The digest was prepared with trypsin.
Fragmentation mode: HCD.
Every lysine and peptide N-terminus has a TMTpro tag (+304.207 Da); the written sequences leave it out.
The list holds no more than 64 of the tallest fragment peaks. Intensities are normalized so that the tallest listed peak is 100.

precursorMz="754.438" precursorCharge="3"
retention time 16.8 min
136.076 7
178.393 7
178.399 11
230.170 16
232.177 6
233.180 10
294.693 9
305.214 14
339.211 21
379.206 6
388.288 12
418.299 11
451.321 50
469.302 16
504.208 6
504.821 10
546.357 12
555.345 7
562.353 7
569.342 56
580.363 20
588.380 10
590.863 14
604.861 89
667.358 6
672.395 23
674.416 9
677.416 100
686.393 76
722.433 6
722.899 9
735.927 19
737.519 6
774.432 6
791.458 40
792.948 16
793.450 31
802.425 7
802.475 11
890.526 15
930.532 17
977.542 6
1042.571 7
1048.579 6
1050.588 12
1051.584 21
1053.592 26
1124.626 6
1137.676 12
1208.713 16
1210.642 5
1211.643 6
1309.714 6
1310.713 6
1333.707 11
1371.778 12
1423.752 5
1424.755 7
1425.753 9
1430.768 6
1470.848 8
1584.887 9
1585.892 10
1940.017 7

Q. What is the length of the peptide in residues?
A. 12 amino acid residues.

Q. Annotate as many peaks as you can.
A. 451.32 (y1 +K) | 580.36 (y2 +E) | 677.42 (y3 +P) | 339.21 (y3^2+) | 791.46 (y4 +N) | 890.53 (y5 +V) | 1053.59 (y6 +Y) | 1124.63 (y7 +A) | 737.52 (b1 +K) | 469.30 (b3^2+ +AE) | 504.82 (b4^2+ +A) | 1137.68 (b5 +E) | 569.34 (b5^2+) | 1208.71 (b6 +A) | 604.86 (b6^2+) | 1371.78 (b7 +Y) | 686.39 (b7^2+) | 1470.85 (b8 +V) | 735.93 (b8^2+) | 1584.89 (b9 +N) | 792.95 (b9^2+) | 562.35 (y2-H2O) | 774.43 (y4-NH3) | 136.08 (Y immonium) | 305.21 (tag ion) | 1585.89 (b9 13C)

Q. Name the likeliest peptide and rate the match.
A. KAEAEAYVNPEK - 99%

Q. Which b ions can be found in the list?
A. b1, b3, b4, b5, b6, b7, b8 and b9.

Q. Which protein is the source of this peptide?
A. Heat shock protein STI1 (STI1, P15705), residues 384 to 395.

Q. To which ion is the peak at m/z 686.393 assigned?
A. Ion b7^2+ is the peak at m/z 686.393: the first 7 residues (KAEAEAY), charge 2+.